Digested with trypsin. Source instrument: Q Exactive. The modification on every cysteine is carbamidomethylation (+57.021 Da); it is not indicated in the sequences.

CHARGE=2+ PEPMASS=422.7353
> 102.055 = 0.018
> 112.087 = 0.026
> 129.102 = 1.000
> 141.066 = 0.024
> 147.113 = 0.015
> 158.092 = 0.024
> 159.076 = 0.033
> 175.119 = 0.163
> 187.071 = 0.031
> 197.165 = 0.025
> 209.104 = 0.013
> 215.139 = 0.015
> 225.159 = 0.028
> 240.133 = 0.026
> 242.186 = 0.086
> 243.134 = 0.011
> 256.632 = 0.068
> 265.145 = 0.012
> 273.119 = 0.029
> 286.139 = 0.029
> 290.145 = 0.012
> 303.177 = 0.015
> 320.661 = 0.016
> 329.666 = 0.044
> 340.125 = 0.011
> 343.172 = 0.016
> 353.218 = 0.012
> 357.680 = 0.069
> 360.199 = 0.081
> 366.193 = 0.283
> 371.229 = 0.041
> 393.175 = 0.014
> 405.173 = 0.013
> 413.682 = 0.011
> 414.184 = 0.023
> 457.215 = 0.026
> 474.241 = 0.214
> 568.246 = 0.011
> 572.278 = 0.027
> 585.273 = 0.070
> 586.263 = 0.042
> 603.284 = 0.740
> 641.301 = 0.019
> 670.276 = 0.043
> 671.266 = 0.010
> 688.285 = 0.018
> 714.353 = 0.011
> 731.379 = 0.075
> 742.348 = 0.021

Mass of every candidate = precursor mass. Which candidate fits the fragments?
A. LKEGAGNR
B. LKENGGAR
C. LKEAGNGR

The answer is B. Counting the matched b and y ions gives 7 for A, 9 for B and 7 for C.

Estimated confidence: 0.99
Fragment ions:
175.119 y1
303.177 y3
360.199 y4
474.241 y5
603.284 y6
731.379 y7
366.193 y7(2+)
242.186 b2
371.229 b3
158.092 y1-NH3
343.172 y4-NH3
457.215 y5-NH3
585.273 y6-H2O
586.263 y6-NH3
714.353 y7-NH3
357.680 y7-NH3(2+)
225.159 b2-NH3
353.218 b3-H2O
102.055 E immonium
112.087 R-NH3 immonium